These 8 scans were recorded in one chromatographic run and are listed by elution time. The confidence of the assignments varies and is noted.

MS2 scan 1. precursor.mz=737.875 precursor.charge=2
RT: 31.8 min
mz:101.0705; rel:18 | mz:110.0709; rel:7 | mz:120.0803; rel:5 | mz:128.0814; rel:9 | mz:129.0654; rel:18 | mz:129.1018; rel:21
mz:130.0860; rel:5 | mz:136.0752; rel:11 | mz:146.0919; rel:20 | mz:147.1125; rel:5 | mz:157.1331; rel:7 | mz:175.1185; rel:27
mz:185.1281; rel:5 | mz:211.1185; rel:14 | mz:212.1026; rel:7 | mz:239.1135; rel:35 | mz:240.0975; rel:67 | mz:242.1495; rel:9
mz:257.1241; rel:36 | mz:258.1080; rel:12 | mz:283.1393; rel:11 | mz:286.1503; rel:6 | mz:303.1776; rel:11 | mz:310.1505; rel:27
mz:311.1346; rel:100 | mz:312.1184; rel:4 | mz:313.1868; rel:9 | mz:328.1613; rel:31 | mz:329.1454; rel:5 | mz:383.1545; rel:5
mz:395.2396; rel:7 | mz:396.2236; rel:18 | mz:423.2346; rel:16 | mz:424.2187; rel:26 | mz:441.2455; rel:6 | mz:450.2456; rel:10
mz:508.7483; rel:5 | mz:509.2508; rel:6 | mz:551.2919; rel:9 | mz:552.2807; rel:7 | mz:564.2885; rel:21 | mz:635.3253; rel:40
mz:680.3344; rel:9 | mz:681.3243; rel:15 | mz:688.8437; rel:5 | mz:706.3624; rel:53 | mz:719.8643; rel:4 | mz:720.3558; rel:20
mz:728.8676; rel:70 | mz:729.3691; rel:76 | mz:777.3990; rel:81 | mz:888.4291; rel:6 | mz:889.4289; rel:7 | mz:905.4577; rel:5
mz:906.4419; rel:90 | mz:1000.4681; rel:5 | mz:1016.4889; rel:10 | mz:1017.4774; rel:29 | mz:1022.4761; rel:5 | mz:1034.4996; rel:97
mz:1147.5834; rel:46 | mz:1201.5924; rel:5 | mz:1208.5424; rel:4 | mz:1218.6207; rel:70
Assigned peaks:
mz,ion
175.1185,y1 +R
303.1776,y2 +Q
450.2456,y3 +F
564.2885,y4 +N
635.3253,y5 +A
706.3624,y6 +A
777.3990,y7 +A
906.4419,y8 +Q[+0.9840]
1034.4996,y9 +Q
1147.5834,y10 +L
1218.6207,y11 +A
257.1241,b2 +QQ
328.1613,b3 +A
441.2455,b4 +L
286.1503,y2-NH3
1017.4774,y9-NH3
1201.5924,y11-NH3
239.1135,b2-H2O
240.0975,b2-NH3
310.1505,b3-H2O
311.1346,b3-NH3
423.2346,b4-H2O
424.2187,b4-NH3
551.2919,b5-H2O
552.2807,b5-NH3
680.3344,b6-H2O
681.3243,b6-NH3
101.0705,a1
728.8676,p-H2O²⁺
157.1331,int(AL-CO)
185.1281,int(AL)
242.1495,int(LQ)
258.1080,int(QQ[+0.9840])
313.1868,int(QAL)
329.1454,int(QQ[+0.9840]A)
120.0803,imm F
729.3691,p-H2O²⁺ isotope
Candidates: {"QQALQQ[+0.9840]AAANFQR": 0.98}
Intensity explained: 83%

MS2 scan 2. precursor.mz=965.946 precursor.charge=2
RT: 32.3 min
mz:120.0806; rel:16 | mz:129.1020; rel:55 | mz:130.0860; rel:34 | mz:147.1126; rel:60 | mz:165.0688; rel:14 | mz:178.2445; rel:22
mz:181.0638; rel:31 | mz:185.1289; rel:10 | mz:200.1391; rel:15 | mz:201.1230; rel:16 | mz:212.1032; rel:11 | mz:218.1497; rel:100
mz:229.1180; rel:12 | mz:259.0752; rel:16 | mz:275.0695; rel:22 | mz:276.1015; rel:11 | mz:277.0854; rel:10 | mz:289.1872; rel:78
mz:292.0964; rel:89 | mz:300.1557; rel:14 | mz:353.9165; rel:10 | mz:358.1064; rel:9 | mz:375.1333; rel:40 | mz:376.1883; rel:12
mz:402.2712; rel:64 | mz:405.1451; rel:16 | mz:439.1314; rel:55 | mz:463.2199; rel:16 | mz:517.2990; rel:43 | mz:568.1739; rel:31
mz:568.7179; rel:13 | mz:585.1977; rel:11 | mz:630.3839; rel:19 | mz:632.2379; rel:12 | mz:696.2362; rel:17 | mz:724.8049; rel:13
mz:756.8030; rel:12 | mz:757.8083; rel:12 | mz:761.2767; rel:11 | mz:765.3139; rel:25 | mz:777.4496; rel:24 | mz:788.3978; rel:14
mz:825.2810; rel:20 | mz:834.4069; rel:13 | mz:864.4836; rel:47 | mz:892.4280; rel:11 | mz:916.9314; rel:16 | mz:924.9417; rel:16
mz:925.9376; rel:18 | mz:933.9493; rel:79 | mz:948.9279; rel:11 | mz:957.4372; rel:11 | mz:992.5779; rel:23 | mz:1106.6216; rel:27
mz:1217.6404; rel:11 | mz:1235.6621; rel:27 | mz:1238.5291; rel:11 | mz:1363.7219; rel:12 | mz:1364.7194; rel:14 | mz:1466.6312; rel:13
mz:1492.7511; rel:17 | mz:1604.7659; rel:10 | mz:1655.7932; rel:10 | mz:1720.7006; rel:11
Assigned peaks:
mz,ion
147.1126,y1 +K
218.1497,y2 +A
289.1872,y3 +A
402.2712,y4 +L
517.2990,y5 +D
630.3839,y6 +L
777.4496,y7 +F
864.4836,y8 +S
992.5779,y9 +K
1106.6216,y10 +N
1235.6621,y11 +E
1363.7219,y12 +Q
1655.7932,y14 +M[+31.9898]E
892.4280,y15²⁺ +Q
276.1015,b2 +M[+15.9949]Q
439.1314,b3 +M[+31.9898]
568.1739,b4 +E
696.2362,b5 +Q
825.2810,b6 +E
765.3139,b12²⁺
129.1020,y1-H2O
130.0860,y1-NH3
200.1391,y2-H2O
201.1230,y2-NH3
212.1032,b2-CH4SO
259.0752,b2-NH3
375.1333,b3-CH4SO
632.2379,b5-CH4SO
761.2767,b6-CH4SO
568.7179,b9-H2O²⁺
756.8030,b12-NH3²⁺
933.9493,p-CH4SO²⁺
957.4372,p-NH3²⁺
185.1289,int(LA)
229.1180,int(LD)
292.0964,int(QM[+31.9898])
300.1557,int(DLA)
376.1883,int(FLD)
463.2199,int(SFLD)
120.0806,imm F
1364.7194,y12 isotope
Candidates: {"M[+15.9949]QM[+31.9898]EQENKSFLDLAAK": 0.90}
Intensity explained: 78%

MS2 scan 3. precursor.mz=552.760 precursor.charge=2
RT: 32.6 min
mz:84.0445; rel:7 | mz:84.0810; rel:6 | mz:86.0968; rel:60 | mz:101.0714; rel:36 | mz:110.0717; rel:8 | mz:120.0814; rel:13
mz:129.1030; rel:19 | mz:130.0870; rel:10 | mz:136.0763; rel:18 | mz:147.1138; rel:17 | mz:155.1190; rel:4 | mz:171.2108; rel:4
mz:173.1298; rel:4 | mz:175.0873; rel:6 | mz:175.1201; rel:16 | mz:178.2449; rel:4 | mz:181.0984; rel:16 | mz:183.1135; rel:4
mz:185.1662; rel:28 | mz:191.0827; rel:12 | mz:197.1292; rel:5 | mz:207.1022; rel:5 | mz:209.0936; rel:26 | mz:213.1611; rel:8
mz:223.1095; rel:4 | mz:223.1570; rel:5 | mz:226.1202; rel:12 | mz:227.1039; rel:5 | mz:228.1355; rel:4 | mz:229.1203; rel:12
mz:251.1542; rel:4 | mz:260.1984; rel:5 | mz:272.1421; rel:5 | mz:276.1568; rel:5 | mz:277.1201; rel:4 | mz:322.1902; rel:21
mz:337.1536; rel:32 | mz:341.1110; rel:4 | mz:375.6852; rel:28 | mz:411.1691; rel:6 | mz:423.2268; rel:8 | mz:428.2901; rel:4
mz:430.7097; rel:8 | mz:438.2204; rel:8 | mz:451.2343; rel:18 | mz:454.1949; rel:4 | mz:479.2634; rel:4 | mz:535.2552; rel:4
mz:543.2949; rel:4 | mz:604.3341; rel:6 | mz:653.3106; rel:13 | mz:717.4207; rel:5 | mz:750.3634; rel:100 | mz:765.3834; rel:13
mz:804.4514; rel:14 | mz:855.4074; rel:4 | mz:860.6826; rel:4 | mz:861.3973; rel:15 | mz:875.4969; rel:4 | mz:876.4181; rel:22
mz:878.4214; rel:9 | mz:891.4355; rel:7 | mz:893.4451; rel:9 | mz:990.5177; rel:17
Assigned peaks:
mz,ion
175.1201,y1 +R
322.1902,y2 +F
451.2343,y3 +E
653.3106,y4 +W[+15.9949]
750.3634,y5 +P
375.6852,y5²⁺
878.4214,y6 +Q
227.1039,b2 +EP
861.3973,y6-NH3
430.7097,y6-H2O²⁺
209.0936,b2-H2O
337.1536,b3-H2O
84.0445,imm E-H2O
101.0714,imm Q
120.0814,imm F
Candidates: {"EPQPW[+15.9949]EFR": 0.75}

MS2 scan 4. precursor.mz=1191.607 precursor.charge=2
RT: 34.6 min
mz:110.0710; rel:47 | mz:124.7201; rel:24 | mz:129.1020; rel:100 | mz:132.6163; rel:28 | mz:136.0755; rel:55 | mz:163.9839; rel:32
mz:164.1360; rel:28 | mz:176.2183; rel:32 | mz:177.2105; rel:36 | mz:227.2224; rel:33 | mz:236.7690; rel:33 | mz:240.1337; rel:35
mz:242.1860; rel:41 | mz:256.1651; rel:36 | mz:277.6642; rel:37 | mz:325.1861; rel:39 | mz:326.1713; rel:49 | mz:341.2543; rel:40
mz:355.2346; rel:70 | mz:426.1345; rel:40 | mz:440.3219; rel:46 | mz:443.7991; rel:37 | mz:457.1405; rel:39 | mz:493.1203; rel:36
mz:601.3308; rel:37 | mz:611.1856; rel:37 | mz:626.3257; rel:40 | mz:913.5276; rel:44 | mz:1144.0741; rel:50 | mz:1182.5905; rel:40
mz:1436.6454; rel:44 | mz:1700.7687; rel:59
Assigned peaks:
mz,ion
626.3257,y5
1436.6454,y12
1700.7687,y14 +TY
242.1860,b2 +IK
341.2543,b3 +V
440.3219,b4 +V
129.1020,y1-H2O
1182.5905,p-H2O²⁺
110.0710,imm H
136.0755,imm Y
Candidates: {"IKVVQ[+0.9840]LTYAYYQNGNHNIDK": 0.60, "IKVVQLTYAYYQNGN[+0.9840]HNIDK": 0.10, "IKVVQLTYAYYQNGNHNIDK as its M+1 isotope": 0.05}
A deamidated peptide is hard to tell from a heavier isotope of the unmodified one.

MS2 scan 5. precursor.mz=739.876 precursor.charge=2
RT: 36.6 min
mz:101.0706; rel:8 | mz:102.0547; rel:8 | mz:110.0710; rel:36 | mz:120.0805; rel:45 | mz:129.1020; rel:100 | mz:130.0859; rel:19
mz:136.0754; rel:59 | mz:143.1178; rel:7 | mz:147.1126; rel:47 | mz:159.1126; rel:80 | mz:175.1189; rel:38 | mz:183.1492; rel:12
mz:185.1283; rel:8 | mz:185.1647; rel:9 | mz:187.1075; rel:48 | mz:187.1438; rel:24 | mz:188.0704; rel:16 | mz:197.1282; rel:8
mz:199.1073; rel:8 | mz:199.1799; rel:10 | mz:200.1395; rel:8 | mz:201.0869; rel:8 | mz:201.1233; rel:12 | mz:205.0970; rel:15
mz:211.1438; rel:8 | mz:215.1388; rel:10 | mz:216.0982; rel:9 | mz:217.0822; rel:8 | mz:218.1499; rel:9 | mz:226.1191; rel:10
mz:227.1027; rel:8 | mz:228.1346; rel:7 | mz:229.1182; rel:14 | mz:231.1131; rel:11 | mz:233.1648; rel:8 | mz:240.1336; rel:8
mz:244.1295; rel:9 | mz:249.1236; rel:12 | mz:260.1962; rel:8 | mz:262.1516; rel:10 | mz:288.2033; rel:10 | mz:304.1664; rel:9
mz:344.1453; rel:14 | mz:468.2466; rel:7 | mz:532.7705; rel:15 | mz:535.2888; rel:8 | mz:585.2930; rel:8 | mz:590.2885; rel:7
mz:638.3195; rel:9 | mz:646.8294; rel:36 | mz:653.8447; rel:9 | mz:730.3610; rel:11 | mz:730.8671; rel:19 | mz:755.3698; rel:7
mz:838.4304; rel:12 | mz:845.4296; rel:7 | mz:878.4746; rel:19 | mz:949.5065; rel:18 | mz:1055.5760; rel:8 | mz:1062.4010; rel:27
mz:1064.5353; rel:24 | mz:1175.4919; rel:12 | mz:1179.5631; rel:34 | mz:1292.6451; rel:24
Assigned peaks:
mz,ion
147.1126,y1 +K
260.1962,y2 +I
535.2888,y4 +W[+31.9898]G
878.4746,y7 +TNK
949.5065,y8 +A
1064.5353,y9 +D
532.7705,y9²⁺
1179.5631,y10 +D
590.2885,y10²⁺
1292.6451,y11 +L
646.8294,y11²⁺
187.1075,b2 +SV
129.1020,y1-H2O
130.0859,y1-NH3
638.3195,y11-NH3²⁺
159.1126,a2
730.8671,p-H2O²⁺
344.1453,int(LDD)
Candidates: {"SVLDDATNKW[+31.9898]GIK": 0.90}
Intensity explained: 47%

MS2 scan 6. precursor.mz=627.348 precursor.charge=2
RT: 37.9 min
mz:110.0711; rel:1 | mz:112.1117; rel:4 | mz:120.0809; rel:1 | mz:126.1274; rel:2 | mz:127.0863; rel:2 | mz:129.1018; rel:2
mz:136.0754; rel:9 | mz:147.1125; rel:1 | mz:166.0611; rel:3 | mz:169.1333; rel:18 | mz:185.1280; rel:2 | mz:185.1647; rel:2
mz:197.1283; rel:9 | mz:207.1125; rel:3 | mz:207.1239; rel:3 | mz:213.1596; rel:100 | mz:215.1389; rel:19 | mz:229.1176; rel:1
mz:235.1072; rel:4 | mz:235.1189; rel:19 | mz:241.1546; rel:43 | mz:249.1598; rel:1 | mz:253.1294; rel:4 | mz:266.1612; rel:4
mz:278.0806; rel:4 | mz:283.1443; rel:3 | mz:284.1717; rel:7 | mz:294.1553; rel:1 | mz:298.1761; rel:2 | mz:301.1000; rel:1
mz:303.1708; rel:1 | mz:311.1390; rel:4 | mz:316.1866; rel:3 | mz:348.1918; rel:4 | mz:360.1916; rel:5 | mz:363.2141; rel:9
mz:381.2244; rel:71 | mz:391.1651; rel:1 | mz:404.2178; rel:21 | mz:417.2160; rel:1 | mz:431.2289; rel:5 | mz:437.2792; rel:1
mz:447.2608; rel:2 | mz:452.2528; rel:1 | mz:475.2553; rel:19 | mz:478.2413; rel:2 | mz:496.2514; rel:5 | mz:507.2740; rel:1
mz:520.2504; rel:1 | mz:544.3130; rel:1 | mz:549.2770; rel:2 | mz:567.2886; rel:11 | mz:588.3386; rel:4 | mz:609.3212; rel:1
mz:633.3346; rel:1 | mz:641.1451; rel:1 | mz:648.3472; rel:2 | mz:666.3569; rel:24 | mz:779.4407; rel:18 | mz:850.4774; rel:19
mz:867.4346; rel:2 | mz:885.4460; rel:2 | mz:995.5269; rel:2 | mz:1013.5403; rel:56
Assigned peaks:
mz,ion
147.1125,y1 +K
284.1717,y2 +H
381.2244,y3 +P
496.2514,y4 +D
567.2886,y5 +A
666.3569,y6 +V
779.4407,y7 +I
850.4774,y8 +A
1013.5403,y9 +Y
507.2740,y9²⁺
241.1546,b2 +[+26.0157]-TI
404.2178,b3 +Y
475.2553,b4 +A
588.3386,b5 +I
129.1018,y1-H2O
266.1612,y2-H2O
363.2141,y3-H2O
478.2413,y4-H2O
549.2770,y5-H2O
648.3472,y6-H2O
995.5269,y9-H2O
213.1596,a2
447.2608,a4
185.1280,int(AI)
207.1125,int(YA-CO)
207.1239,int(PH-CO)
235.1072,int(YA)
235.1189,int(PH)
348.1918,int(IYA)
110.0711,imm H
136.0754,imm Y
Candidates: {"[+26.0157]-TIYAIVADPHK": 0.85}
Intensity explained: 81%

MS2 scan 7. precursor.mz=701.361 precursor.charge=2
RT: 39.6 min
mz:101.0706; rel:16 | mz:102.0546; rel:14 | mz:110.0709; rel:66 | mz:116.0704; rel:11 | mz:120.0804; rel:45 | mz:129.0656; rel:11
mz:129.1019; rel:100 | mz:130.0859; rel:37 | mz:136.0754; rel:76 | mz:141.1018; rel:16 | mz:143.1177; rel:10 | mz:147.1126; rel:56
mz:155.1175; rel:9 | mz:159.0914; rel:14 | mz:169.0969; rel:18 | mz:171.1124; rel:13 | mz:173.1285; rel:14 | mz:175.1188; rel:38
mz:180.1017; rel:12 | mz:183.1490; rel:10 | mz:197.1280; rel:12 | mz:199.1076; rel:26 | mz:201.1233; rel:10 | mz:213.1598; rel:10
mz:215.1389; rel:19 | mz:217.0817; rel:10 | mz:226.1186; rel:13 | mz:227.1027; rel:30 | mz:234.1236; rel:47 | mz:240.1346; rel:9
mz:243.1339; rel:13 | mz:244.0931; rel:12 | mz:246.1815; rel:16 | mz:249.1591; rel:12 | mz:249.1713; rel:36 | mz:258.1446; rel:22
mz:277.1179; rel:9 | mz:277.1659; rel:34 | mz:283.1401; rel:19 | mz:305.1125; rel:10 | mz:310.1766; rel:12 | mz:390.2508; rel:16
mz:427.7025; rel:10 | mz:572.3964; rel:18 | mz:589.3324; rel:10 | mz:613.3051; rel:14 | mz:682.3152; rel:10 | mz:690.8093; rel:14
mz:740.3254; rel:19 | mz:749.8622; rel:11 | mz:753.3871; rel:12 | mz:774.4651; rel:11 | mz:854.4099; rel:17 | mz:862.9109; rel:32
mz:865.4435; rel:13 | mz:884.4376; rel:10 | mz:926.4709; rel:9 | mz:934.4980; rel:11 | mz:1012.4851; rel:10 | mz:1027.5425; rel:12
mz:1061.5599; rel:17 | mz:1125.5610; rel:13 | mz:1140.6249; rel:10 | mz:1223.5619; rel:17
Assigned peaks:
mz,ion
147.1126,y1 +K
589.3324,y6
865.4435,y8 +FE
1012.4851,y9 +M[+15.9949]
1125.5610,y10 +I
277.1659,b2 +[+26.0157]-IH
390.2508,b3 +I
884.4376,b7
129.1019,y1-H2O
130.0859,y1-NH3
258.1446,y2-NH3
1061.5599,y10-CH4SO
249.1713,a2
101.0706,imm Q
102.0546,imm E
110.0709,imm H
120.0804,imm F
Candidates: {"[+26.0157]-IHIM[+15.9949]FEASGVQK": 0.85}
Intensity explained: 40%

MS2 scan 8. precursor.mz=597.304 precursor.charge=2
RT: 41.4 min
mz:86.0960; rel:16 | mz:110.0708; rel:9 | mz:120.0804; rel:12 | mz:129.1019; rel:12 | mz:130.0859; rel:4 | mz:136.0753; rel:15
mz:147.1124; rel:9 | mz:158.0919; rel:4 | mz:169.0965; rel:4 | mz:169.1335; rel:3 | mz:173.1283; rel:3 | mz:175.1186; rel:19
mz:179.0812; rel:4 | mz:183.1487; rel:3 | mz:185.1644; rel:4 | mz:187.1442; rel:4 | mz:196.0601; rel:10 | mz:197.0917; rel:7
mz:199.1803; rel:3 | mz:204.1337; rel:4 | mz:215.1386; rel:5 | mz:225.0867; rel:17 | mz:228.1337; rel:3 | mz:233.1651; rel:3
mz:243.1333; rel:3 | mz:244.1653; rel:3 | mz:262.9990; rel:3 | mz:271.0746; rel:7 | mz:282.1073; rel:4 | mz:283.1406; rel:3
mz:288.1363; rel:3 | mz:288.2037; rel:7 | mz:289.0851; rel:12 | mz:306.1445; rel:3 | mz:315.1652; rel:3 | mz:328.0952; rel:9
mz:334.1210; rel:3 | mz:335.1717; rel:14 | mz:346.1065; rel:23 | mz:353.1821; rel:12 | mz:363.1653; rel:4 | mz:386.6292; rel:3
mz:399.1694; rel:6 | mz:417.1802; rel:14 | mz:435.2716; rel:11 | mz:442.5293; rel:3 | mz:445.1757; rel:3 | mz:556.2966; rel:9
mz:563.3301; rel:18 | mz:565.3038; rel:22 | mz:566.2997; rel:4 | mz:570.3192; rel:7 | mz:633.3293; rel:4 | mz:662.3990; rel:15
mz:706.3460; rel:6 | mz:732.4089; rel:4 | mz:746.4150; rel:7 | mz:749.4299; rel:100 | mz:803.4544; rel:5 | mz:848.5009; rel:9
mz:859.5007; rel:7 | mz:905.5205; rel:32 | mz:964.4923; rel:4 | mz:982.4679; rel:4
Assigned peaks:
mz,ion
175.1186,y1 +R
288.2037,y2 +I
435.2716,y3 +F
563.3301,y4 +Q
662.3990,y5 +V
749.4299,y6 +S
848.5009,y7 +V
905.5205,y8 +G
289.0851,b2 +[+27.9949]-EM
346.1065,b3 +G
445.1757,b4 +V
158.0919,y1-NH3
732.4089,y6-NH3
271.0746,b2-H2O
328.0952,b3-H2O
417.1802,a4
228.1337,int(VQ)
288.1363,int(MGV)
315.1652,int(SVQ)
86.0960,imm L/I
120.0804,imm F
Candidates: {"[+27.9949]-EMGVSVQFIR": 0.75}

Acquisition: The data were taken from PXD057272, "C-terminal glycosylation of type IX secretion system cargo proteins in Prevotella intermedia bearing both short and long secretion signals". The specimen is from Prevotella intermedia ATCC 25611 = DSM 20706. Sample conditions: strain: ATCC 25611; medium: brain-heart infusion and tryptic soy broth with hemin, vitamin K and cysteine; time: 24 h growth. Proteins were proteolysed with trypsin. Instrument: Orbitrap Fusion Lumos.